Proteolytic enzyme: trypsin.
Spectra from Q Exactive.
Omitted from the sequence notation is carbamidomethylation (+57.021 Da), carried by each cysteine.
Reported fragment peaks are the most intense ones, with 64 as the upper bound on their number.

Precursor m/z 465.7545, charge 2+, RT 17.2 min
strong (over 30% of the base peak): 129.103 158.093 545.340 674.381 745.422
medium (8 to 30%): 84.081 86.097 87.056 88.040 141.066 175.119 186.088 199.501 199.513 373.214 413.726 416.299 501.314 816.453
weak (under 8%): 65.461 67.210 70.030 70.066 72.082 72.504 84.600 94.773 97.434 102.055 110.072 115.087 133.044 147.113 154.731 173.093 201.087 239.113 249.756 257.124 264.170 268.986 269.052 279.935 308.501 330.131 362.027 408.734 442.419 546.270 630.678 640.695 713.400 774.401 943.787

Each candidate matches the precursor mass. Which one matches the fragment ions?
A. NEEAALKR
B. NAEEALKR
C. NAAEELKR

Candidate C, NAAEELKR. Compare the matched b and y ions: 4 for A, 7 for B and 10 for C.

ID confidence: near certain, 99%
Identified fragments: 84.081 immonium K-NH3; 86.097 immonium L/I; 87.056 a1; 102.055 immonium E; 158.093 a2; 173.093 int. AE-CO; 175.119 y1; 186.088 b2; 201.087 int. AE; 239.113 b3-H2O; 257.124 b3; 264.170 y4-H2O++; 330.131 int. AEE; 373.214 y6++; 408.734 y7++; 416.299 y3; 545.340 y4; 674.381 y5; 745.422 y6; 816.453 y7